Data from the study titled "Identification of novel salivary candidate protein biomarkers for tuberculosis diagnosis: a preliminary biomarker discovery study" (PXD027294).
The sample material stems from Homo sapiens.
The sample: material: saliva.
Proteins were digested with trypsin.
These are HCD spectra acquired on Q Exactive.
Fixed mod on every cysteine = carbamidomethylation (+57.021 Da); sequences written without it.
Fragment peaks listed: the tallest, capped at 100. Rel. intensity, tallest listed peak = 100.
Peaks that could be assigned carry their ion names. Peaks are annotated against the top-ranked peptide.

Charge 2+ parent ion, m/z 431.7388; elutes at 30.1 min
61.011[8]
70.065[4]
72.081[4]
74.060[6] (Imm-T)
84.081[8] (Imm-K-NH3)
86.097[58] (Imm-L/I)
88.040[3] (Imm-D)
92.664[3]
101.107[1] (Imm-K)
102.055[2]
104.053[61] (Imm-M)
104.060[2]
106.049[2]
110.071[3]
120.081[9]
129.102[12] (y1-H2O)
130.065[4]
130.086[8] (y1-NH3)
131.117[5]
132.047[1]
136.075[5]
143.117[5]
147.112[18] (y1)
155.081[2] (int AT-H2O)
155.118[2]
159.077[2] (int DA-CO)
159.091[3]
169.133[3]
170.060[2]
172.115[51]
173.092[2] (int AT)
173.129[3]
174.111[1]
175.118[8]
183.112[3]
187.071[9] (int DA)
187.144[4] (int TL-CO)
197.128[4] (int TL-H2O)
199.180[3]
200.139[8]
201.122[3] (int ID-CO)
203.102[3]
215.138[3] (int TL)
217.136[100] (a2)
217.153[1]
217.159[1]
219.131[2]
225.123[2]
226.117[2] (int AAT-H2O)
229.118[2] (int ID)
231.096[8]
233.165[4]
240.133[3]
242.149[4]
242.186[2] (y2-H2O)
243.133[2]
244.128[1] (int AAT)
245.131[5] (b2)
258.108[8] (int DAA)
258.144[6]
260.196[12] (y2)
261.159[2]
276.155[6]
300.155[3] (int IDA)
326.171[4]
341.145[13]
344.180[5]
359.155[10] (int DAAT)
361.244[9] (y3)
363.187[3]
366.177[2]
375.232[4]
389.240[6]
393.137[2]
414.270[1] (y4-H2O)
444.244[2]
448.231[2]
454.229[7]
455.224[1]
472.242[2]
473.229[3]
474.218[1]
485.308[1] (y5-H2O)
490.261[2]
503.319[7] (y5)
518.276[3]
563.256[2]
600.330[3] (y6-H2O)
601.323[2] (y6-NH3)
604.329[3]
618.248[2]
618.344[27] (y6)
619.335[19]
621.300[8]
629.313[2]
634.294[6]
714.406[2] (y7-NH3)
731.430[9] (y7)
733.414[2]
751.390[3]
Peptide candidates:
- MIDAATLK (99%)
Modifications: none
Formula: C37H67N9O12S
Theoretical neutral mass: 861.4630 Da
Share of listed intensity explained: 58%
Cleavages seen: 6 of 7
Precursor neutral mass: 861.463 Da
Termini: one end was not made by the enzyme